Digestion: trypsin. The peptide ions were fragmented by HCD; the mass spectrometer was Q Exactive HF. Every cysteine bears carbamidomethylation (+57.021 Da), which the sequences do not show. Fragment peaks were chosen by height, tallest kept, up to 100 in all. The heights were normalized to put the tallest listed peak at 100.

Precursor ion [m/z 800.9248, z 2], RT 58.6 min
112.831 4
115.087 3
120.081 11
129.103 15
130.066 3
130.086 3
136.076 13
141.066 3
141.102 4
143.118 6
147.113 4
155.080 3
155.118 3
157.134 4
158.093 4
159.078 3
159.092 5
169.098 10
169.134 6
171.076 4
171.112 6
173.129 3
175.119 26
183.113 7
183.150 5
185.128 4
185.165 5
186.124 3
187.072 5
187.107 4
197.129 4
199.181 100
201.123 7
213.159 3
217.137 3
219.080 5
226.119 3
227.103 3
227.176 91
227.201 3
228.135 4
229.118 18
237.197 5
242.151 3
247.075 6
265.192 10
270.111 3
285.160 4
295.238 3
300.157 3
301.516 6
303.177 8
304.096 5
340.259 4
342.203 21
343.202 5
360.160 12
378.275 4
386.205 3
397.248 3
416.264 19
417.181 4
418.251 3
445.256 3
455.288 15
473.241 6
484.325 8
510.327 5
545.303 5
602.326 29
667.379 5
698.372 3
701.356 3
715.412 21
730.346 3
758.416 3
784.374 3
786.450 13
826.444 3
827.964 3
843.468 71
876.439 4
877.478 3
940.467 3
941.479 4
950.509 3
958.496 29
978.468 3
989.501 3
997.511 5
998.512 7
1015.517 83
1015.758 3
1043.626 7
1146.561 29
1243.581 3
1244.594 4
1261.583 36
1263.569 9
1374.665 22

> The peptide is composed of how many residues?
Residues: 15.

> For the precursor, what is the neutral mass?
1599.835 Da, where the mass equals 2 times (m/z − 1.00728).

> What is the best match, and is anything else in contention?
LLLDMGN[+0.9840]GALGELQR
Estimated confidence: firm, 99%

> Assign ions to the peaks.
175.12 y1 +R, 303.18 y2 +Q, 416.26 y3 +L, 545.30 y4 +E, 602.33 y5 +G, 715.41 y6 +L, 786.45 y7 +A, 843.47 y8 +G, 958.50 y9 +N[+0.9840], 1015.52 y10 +G, 1146.56 y11 +M, 1261.58 y12 +D, 1374.67 y13 +L, 227.18 b2 +LL, 340.26 b3 +L, 455.29 b4 +D, 158.09 y1-NH3, 826.44 y8-NH3, 941.48 y9-NH3, 997.51 y10-H2O, 1243.58 y12-H2O, 199.18 a2, 143.12 internal LG-CO, 157.13 internal AL-CO, 159.08 internal GE-CO, 171.11 internal LG, 185.13 internal AL, 187.07 internal GE, 201.12 internal LD-CO, 219.08 internal DM-CO, 229.12 internal LD, 242.15 internal LQ, 247.08 internal DM, 300.16 internal LGE, 304.10 internal DMG, 342.20 internal LLD, 360.16 internal LDM, 417.18 internal LDMG, 473.24 internal LLDM, 1244.59 y12-H2O M+1